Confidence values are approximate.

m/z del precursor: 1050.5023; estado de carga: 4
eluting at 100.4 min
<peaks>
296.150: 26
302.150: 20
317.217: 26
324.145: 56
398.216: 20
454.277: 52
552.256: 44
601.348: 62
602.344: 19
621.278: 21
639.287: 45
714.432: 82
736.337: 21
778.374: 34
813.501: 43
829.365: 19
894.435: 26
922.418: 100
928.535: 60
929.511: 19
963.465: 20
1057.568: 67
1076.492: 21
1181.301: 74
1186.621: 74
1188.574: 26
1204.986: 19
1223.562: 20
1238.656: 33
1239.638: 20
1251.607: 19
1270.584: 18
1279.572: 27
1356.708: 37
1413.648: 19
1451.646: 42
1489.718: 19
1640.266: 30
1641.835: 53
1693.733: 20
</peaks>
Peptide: HWLDSPWPGFFTLD[-18.0106]GQPRSM[+15.9949]TCPSTGLEEDVLFHIGK
Chance of being right: 0.15
Could also be: HWLDSPWPGFFT[-18.0106]LDGQPRSM[+15.9949]TCPSTGLEEDVLFHIGK (0.05); HWLDSPWPGFFTLDGQPRSM[+15.9949]T[-18.0106]CPSTGLEEDVLFHIGK (0.05); HWLDSPWPGFFTLDGQPRS[-18.0106]M[+15.9949]TCPSTGLEEDVLFHIGK (0.05)
Same sequence; the site is what is uncertain.
Observed mass: 4197.980 Da
Marked peaks for the first candidate:
296.150: a2
302.150: int. PGF
317.217: y3
324.145: b2
398.216: int. LFH
454.277: y4
552.256: b4
601.348: y5
621.278: b5-H2O
639.287: b5
714.432: y6
736.337: b6
778.374: y21 3+
813.501: y7
922.418: b7
928.535: y8
1057.568: y9
1076.492: b9
1186.621: y10
1223.562: b10
1270.584: b22-H2O 2+
1279.572: b22 2+
1356.708: y12
1413.648: b25-NH3 2+
1641.835: y15
1693.733: b30 2+

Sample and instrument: Sampled organism(s): Mus musculus. Experimental condition: strain: NRAS-mutated mouse melanoma cells; material: cultured melanoma cells; medium: HAM F-12 with 10% fetal bovine serum; extract: anti-ARAF immunoprecipitation, on-bead tryptic digest. Peptides were produced with trypsin as the protease. Run on Q Exactive HF-X, fragmented with HCD.